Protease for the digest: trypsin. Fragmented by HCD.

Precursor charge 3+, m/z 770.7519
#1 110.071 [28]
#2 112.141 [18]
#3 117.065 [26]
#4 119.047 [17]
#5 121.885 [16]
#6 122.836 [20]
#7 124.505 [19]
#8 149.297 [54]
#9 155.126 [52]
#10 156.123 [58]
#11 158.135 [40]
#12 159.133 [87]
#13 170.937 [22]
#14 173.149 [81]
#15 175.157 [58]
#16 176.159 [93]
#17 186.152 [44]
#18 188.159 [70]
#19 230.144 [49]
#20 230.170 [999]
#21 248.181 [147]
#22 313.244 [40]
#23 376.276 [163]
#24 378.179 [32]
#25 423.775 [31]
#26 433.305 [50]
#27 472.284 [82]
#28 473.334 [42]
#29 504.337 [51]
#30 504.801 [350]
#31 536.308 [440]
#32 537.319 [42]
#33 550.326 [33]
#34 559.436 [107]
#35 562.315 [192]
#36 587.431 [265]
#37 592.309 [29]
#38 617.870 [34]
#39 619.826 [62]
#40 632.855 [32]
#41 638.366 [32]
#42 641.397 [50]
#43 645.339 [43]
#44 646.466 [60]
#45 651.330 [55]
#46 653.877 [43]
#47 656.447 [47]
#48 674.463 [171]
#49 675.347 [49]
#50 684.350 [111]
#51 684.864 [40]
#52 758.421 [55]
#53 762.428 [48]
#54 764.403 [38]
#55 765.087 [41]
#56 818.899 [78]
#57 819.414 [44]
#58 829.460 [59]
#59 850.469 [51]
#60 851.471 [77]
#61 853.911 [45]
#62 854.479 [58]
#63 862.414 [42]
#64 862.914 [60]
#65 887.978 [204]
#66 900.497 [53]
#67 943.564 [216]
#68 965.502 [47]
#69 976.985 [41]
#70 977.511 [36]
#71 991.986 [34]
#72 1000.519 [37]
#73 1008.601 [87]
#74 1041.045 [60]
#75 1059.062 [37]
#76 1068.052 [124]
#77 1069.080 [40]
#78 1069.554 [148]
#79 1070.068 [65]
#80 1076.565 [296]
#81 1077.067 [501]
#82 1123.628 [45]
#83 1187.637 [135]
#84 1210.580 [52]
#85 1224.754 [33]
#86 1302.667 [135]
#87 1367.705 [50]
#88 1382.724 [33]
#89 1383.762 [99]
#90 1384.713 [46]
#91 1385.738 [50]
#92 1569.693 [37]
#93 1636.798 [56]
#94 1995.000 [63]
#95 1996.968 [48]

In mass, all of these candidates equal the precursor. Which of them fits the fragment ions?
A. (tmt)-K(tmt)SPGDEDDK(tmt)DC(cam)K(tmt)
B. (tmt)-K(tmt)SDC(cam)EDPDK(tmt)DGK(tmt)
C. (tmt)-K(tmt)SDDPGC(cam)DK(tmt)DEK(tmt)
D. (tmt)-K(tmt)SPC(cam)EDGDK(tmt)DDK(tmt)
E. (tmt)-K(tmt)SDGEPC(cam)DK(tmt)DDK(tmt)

The answer is A. In terms of matched b and y ions, the counts are 20 for A, 7 for B, 6 for C, 6 for D and 7 for E.

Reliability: firm
Fragment assignments: 230.17: cleaved tag | 376.28: y1 | 472.28: b5²⁺ | 504.80: y4²⁺ | 536.31: y2 | 559.44: a1 | 562.32: y5²⁺ | 587.43: b1 | 619.83: y6²⁺ | 646.47: a2 | 651.33: y3 | 656.45: b2-H2O | 674.46: b2 | 675.35: y7-H2O²⁺ | 684.35: y7²⁺ | 765.09: precursor-NH3³⁺ | 818.90: y10²⁺ | 853.91: y11-NH3²⁺ | 862.41: y11²⁺ | 862.91: y11²⁺ iso1 | 887.98: b10²⁺ | 943.56: b5 | 1008.60: y4 | 1123.63: y5 | 1187.64: b7 | 1302.67: b8 | 1367.71: y7 | 1636.80: y10